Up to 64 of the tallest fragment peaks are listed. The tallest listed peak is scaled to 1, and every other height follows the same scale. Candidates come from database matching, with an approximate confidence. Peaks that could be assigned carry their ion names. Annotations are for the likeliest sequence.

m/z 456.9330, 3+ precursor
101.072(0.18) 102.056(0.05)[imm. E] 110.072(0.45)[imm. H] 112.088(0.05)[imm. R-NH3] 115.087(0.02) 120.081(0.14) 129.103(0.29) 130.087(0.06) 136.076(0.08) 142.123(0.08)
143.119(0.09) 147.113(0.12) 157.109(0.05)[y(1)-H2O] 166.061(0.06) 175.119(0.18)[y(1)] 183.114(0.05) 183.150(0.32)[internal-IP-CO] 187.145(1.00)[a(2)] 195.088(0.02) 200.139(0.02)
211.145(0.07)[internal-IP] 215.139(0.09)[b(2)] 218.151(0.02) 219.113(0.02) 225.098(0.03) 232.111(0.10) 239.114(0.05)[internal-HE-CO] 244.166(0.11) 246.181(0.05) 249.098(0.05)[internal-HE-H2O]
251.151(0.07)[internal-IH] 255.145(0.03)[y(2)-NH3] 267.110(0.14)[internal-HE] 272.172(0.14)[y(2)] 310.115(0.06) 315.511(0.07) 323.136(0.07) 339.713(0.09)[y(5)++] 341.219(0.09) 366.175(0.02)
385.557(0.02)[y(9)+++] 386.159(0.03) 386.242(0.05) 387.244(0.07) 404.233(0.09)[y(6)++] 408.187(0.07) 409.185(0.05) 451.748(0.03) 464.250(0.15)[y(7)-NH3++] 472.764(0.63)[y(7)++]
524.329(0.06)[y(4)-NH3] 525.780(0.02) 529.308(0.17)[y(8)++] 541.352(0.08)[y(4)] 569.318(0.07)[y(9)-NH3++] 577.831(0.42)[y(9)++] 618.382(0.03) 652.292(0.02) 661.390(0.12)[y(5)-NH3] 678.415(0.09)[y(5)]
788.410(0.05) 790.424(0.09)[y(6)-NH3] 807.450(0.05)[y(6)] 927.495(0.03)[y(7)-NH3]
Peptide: TIPIHEHLRPR 99%
Mods: none
Formula: C61H101N21O15
Calculated mass: 1367.7786 Da
Precursor error: -1.0 ppm
Matched intensity: 68%
Backbone bonds with an ion: 8 of 10
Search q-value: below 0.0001
Source protein: Protein phosphatase PP2A regulatory subunit B (rgb-1, V5IPN6)
Position in protein: 333-343
Species: Neurospora crassa
Measured neutral mass: 1367.777 Da
Order not shown by the fragments: T1-I2, L8-R9

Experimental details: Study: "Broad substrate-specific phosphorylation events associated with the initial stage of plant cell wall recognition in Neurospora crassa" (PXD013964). Sample organism: Neurospora crassa. Experimental condition: strain: FGSC 2489; genotype: wild type; medium: Vogel's salts, pre-grown on 2% sucrose; treatment: D-xylose; dose: 2 mM; time: 2 minute. enzyme=trypsin. Analysis was carried out on Q Exactive.